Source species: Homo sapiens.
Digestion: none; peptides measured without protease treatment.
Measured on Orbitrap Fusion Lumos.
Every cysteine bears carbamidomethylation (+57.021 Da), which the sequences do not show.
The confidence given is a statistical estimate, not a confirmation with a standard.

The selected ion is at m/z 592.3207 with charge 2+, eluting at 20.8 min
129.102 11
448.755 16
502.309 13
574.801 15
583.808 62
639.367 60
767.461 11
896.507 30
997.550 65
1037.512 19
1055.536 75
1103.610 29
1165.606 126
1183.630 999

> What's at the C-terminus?
Lysine, i.e. K.

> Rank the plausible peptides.
- WTEKHARQK [very high]

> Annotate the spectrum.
[(502.309, "y4"), (639.367, "y5"), (767.461, "y6"), (896.507, "y7"), (448.755, "y7^2"), (997.550, "y8"), (1037.512, "b8"), (129.102, "y1-H2O"), (583.808, "parent-NH3^2"), (1183.630, "parent")]

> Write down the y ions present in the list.
y4, y5, y6, y7 and y8.